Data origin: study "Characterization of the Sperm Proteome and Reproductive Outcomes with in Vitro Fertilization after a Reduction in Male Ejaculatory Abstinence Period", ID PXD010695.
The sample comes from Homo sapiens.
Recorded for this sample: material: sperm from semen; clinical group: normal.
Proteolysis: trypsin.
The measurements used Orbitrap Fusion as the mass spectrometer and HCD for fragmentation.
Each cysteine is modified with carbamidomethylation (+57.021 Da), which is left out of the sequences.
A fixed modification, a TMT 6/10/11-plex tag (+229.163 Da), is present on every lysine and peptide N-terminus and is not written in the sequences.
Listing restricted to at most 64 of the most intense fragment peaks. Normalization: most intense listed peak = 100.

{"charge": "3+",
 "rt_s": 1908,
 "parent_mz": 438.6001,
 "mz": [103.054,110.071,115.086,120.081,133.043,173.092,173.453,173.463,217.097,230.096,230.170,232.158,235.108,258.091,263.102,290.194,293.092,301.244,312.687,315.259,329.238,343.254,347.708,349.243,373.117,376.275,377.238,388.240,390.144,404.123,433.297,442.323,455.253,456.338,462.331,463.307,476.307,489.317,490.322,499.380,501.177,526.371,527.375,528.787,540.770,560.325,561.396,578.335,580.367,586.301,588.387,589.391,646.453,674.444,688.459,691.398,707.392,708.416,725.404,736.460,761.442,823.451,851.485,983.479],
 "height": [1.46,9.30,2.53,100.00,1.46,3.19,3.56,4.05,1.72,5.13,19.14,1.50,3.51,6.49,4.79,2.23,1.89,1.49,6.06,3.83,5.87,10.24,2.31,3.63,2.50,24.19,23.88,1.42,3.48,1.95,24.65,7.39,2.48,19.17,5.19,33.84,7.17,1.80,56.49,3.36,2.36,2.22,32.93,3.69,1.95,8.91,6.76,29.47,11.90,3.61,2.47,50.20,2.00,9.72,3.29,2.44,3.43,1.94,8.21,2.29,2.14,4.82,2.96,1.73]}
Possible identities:
#1 FLVFN[Deamidated]SK	confident, 99%
Mods: deamidation on N5; Formula: C58[13C]8H102N10[15N]2O15; Calculated mass: 1312.7797 Da; Precursor mass error: -0.9 ppm; Explained intensity: 62%; Bond coverage: 6 of 6; Precursor neutral mass: 1312.778 Da; Residues the ladder does not order: none
Peaks accounted for:
* 120.081 = imm(F)
* 490.322 = b2
* 589.391 = b3
* 463.307 = y2
* 578.335 = y3
* 376.275 = y1
* 377.238 = b1
* 230.170 = whole tag
* 560.325 = y3-H2O
* 725.404 = y4
* 561.396 = a3
* 462.331 = a2
* 263.102 = int. FN[Deamidated]
* 349.243 = a1
* 235.108 = int. FN[Deamidated]-CO
* 707.392 = y4-H2O
* 851.485 = b5
* 736.460 = b4
* 232.158 = y2++